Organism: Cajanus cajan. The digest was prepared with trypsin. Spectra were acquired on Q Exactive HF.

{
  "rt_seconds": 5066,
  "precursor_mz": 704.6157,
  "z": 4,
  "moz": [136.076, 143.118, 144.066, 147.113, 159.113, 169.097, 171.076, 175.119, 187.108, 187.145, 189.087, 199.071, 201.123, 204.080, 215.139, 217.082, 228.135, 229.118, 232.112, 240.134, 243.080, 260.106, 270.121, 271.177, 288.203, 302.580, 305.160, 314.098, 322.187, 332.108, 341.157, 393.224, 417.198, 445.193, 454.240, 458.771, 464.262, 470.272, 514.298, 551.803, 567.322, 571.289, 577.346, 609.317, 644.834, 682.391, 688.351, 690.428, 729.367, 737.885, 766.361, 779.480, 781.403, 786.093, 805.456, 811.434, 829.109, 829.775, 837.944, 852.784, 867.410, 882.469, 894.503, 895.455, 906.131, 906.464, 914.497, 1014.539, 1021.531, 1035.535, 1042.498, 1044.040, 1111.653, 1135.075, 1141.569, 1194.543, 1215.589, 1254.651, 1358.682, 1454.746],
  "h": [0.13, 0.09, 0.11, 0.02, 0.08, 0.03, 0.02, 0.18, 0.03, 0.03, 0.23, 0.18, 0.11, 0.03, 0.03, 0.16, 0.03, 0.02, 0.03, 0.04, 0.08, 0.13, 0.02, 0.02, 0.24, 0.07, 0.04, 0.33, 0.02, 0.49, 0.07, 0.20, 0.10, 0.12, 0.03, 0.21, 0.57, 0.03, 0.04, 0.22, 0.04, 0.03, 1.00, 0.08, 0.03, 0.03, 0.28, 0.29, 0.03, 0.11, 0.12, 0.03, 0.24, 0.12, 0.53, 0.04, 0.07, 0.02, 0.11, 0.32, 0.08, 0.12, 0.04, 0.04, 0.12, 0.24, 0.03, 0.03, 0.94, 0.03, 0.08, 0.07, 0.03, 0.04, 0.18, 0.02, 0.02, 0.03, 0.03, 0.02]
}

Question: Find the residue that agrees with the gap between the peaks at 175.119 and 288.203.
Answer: The two peaks differ by 113.084; this matches leucine or isoleucine (L/I), residue mass 113.084.

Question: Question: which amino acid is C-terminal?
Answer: Arginine (R)

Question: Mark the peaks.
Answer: 175.119 y1, 288.203 y2, 514.298 y4, 458.771 y7^2, 551.803 y9^2, 609.317 y10^2, 644.834 y11^2, 688.351 y12^2, 737.885 y13^2, 781.403 y14^2, 837.944 y15^2, 895.455 y16^2, 1044.040 y19^2, 786.093 y21^3, 829.109 y22^3, 852.784 y23^3, 1358.682 y24^2, 906.131 y24^3, 260.106 b2, 729.367 b6, 1141.569 b10, 571.289 b10^2, 1254.651 b11, 271.177 y2-NH3, 1014.539 y8-NH3, 1035.535 y19-NH3^2, 232.112 a2, 470.272 internal AELR, 906.464 y24^3+i

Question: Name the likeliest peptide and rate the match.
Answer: VC[Carbamidomethyl]AELRPTVDISVSADADFVRPELR (0.99)

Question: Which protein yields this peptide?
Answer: Ketol-acid reductoisomerase (KK1_024673, A0A151SEY7), residues 553 to 577.

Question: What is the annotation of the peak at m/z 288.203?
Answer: It is y2 at m/z 288.203: the last 2 residues (LR), charge 1+.

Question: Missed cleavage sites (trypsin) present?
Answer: None.

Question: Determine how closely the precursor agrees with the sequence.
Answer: The computed m/z is 704.6156; the error is therefore +0.1 ppm.